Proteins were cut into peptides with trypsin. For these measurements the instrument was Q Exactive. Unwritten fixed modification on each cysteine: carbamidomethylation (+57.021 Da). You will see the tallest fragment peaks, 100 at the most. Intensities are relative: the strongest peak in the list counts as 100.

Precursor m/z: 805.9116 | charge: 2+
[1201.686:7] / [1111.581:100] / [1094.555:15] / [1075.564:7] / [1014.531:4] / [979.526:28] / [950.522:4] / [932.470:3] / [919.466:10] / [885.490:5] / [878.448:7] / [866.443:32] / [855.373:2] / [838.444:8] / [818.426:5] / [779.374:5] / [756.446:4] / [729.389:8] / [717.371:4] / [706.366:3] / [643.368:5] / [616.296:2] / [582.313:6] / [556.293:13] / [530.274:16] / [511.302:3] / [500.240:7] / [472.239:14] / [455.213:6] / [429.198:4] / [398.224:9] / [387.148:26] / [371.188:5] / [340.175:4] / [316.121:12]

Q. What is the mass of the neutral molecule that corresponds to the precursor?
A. A neutral mass of 1609.809 Da follows from (m/z − 1.00728) × 2.

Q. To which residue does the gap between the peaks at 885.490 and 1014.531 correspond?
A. They sit 129.041 apart, and that matches glutamate (E) (residue mass 129.043).

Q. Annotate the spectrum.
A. 530.274 = y4, 643.368 = y5 +I, 756.446 = y6 +L, 885.490 = y7 +E, 1014.531 = y8 +E, 1111.581 = y9 +P, 556.293 = y9++, 387.148 = b4, 500.240 = b5 +L, 855.373 = b8 +PEE, 1094.555 = y9-NH3, 472.239 = a5, 429.198 = AEDL internal, 455.213 = EDLP internal, 511.302 = LIFH internal, 582.313 = PEELI internal, 729.389 = PEELIF internal

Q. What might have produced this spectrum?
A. AAEDLPEELIFHIN, 99%

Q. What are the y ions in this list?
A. y4, y5, y6, y7, y8 and y9.

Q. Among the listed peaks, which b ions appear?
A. b4, b5 and b8.

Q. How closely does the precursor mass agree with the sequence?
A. theoretical_mz=805.9067; error=+6.1 ppm.